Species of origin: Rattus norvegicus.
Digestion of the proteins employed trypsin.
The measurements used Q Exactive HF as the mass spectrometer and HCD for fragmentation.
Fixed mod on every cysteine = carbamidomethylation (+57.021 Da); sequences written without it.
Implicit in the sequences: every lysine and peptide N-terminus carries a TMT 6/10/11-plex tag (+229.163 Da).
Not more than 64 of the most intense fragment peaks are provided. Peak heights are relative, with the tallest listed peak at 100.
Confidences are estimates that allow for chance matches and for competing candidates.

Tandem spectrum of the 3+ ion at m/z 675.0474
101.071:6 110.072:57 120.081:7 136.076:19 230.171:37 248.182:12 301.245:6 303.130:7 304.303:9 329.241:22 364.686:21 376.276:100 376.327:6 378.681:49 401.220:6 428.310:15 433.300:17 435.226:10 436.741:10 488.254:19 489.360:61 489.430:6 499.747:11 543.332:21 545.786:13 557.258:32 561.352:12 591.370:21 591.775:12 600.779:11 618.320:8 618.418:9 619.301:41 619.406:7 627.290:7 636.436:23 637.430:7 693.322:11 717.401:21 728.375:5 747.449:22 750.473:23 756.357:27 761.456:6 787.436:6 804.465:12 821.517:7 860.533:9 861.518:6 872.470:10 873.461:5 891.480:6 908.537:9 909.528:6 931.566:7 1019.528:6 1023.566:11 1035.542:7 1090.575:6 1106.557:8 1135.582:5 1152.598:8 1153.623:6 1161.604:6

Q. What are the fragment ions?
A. 376.276 is y1 | 591.370 is y3 | 329.241 is b1 | 872.470 is b7 | 1035.542 is b8 | 1106.557 is b9 | 301.245 is a1 | 101.071 is Q immonium | 136.076 is Y immonium | 230.171 is cleaved tag

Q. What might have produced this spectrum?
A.
1. VDGSVNAYAINVSQK: 0.99
Probable second peptide in the scan: EEMHLEDSANFIK (3+), giving 488.254 is b2 | 489.360 is y2 | 619.301 is b3 | 750.473 is y4 | 756.357 is b4 | 821.517 is y5 | 908.537 is y6 | 1023.566 is y7